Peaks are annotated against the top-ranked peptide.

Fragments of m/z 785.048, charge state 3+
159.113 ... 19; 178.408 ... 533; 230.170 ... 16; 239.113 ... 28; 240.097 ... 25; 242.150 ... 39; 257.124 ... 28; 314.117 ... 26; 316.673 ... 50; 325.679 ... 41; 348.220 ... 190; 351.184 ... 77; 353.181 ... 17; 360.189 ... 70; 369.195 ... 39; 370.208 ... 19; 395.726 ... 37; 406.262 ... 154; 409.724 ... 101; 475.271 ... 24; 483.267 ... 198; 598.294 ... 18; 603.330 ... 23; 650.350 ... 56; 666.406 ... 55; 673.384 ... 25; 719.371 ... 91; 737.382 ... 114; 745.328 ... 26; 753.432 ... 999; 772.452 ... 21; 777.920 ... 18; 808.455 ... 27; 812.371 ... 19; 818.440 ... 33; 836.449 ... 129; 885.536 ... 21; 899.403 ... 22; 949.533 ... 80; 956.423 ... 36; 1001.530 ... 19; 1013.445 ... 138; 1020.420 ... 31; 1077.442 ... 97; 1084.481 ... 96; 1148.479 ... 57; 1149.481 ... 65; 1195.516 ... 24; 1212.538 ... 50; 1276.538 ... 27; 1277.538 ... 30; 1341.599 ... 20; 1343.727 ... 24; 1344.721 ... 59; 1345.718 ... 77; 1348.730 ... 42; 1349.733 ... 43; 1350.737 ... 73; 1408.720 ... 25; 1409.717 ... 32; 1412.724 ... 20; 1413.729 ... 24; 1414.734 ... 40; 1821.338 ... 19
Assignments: 483.267 [y5+], 598.294 [y6+], 745.328 [y7+], 1020.420 [y10+], 1077.442 [y11+], 1148.479 [y12+], 1276.538 [y13+], 406.262 [b1+], 650.350 [b3+], 737.382 [b4+], 836.449 [b5+], 949.533 [b6+], 812.371 [y8-CH4SO+], 899.403 [y9-CH4SO+], 956.423 [y10-CH4SO+], 1013.445 [y11-CH4SO+], 1084.481 [y12-CH4SO+], 1212.538 [y13-CH4SO+], 673.384 [b4-CH4SO+], 719.371 [b4-H2O+], 772.452 [b5-CH4SO+], 818.440 [b5-H2O+], 885.536 [b6-CH4SO+], 808.455 [a5+], 257.124 [int QAG], 370.208 [int LQQ], 1149.481 [y12+ 13C], 1277.538 [y13+ 13C]
Assignment: (tmtpro)-TPM(ox)SVLQQAGGSMM(ox)DGPGPR
Match confidence: strong
Close rivals: (tmtpro)-TPM(ox)SVLQQAGGSM(ox)MDGPGPR, very weak
The site of the modification is ambiguous.
PTMs: a TMTpro tag on the N-terminus, oxidation on M3 and oxidation on M14; Molecular formula: C90[13C]7H162N26[15N]2O33S3; Intensity explained: 36%; Backbone bonds with an ion: 12 of 19; Protein match: Serine/arginine repetitive matrix protein 2 (SRRM2, Q9UQ35); Order taken from the database: P2-M3, G11-M13, G16-R20

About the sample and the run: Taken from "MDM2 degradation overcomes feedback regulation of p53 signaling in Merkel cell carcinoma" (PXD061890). This sample is of Homo sapiens origin. Protease for the digest: trypsin. The instrument in this experiment was Orbitrap Fusion Lumos; ions were fragmented by HCD.